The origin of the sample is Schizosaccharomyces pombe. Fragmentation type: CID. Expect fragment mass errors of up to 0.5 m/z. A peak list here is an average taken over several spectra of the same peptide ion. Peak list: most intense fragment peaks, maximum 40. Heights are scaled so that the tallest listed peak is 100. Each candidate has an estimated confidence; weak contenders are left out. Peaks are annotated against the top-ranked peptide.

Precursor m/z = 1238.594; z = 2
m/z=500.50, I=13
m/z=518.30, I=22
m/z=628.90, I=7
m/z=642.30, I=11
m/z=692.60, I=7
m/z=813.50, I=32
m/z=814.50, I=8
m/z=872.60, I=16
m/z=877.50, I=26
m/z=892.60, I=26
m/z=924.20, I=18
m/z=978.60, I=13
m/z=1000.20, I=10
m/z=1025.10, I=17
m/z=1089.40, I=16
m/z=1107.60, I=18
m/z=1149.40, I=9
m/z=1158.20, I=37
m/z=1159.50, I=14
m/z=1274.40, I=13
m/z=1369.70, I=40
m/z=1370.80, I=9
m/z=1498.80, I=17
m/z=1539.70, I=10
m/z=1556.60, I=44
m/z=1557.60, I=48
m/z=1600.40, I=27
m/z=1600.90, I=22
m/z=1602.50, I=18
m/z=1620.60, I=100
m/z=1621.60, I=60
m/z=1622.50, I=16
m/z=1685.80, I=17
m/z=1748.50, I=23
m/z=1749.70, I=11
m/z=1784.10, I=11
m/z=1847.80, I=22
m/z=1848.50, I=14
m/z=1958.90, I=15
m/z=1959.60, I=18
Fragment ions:
518.30  y4
877.50  y7 +PM(ox)D
978.60  y8 +T
1107.60  y9 +E
1620.60  y13
1748.50  y14 +K
1847.80  y15 +V
1369.70  b12
1498.80  b13 +E
1958.90  b17
1089.40  y9-H2O or y18(2+)
1370.80  b12 iso1
1621.60  y13 iso1
1749.70  y14 iso1
Ranking:
  SLVTLDVKPWDDETPM(ox)DELEK: 0.90
Share of listed intensity explained: 45%; Protein match: Elongation factor 1-beta (tef5, O74173); Protein positions: 129-149; Protein's organism: Schizosaccharomyces pombe; Order not shown by the fragments: S1-D6, P9-D12, P15-D17, E18-K21